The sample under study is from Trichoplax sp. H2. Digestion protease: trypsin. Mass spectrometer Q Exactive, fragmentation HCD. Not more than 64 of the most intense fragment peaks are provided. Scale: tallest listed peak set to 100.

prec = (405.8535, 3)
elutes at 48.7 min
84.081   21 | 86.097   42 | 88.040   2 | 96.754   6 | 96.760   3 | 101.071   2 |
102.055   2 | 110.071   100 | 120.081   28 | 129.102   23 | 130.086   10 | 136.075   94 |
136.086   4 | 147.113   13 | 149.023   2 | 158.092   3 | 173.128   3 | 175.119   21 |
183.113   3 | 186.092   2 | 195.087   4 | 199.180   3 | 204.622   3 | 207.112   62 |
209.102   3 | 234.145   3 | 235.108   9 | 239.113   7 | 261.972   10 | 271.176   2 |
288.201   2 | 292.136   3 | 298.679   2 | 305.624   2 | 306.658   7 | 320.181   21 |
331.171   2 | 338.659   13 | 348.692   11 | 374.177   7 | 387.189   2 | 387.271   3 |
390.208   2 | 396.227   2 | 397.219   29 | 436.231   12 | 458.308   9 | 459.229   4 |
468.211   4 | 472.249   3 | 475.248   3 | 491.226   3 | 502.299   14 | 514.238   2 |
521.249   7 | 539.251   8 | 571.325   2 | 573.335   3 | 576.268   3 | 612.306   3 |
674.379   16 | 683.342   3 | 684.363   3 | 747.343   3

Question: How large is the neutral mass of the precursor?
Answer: Take the m/z, subtract 1.00728, multiply what remains by 3, and you get 1214.539 Da.

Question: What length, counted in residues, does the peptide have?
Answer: 11 residues long.

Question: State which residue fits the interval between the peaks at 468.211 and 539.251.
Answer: The gap equals 71.040 and corresponds to alanine (A), which has a residue mass of 71.037.

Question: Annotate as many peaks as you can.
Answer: 84.081 immonium K-NH3 | 110.071 immonium H | 120.081 immonium F | 129.102 y1-H2O | 130.086 y1-NH3 | 136.075 immonium Y | 147.113 y1 | 207.112 a2 | 209.102 internal AH | 234.145 y2 | 235.108 b2 | 306.658 y6-CH4SO^2 | 338.659 y6^2 | 374.177 y7^2 | 459.229 y9-CH4SO^2 | 468.211 y4 | 475.248 y5-CH4SO | 491.226 y9^2 | 539.251 y5 | 612.306 y6-CH4SO | 683.342 y7-CH4SO | 747.343 y7

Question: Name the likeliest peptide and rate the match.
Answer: {"AYSFAHASM[Oxidation]SK": "very strong, 99%"}

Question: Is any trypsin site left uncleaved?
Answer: Zero missed sites.

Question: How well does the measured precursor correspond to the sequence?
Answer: The theoretical value, m/z 405.8536, yields a relative error of -0.3 ppm.

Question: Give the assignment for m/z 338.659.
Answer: It is y6^2 at m/z 338.659: the last 6 residues (HASMSK), charge 2+.

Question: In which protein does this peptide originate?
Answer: Peptidase M14 domain-containing protein (TRIADDRAFT_35864, B3RVR7, Trichoplax adhaerens), residues 199 to 209.